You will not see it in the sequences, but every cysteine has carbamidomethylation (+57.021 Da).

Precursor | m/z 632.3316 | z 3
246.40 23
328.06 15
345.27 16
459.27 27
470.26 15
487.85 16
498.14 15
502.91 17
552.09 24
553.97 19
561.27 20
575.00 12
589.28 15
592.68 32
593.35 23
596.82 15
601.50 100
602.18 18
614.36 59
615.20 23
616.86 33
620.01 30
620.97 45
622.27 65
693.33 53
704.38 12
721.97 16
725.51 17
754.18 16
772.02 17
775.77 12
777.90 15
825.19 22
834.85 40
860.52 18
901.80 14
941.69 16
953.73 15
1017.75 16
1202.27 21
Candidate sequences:
* M(ox)NLLSTLLDNAAYNVAR (99%)
PTMs: oxidation on M1
Molecular formula: C81H135N23O27S
Calculated mass: 1893.9618 Da
Precursor error: +5.9 ppm
Intensity explained: 35%
Cleavages seen: 6 of 16
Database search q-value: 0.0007
Source protein: Phenylalanine--tRNA ligase beta subunit (pheT, A0A2T5IKM8)
Residues whose order the peaks leave open: M1-L4, S5-L7, L8-A11, V15-R17
Peak assignments: 345.27 (y3), 459.27 (y4), 622.27 (y5), 693.33 (y6), 553.97 (y10^2), 704.38 (y13^2), 775.77 (b14^2), 470.26 (b4-H2O), 592.68 (b11-H2O^2), 601.50 (b11^2 or y11-H2O^2)

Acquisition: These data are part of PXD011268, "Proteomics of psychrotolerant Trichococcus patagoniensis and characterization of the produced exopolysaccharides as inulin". Sample species: Trichococcus patagoniensis. The sample: strain: DSM 18806T; material: cells; treatment: growth at 0 °C; extract: French press lysate, in-gel tryptic digest; fraction: gel slice b. The digest was prepared with trypsin. MS2 spectra: CID, acquired on LTQ Orbitrap. Expect fragment mass errors of up to 0.5 m/z.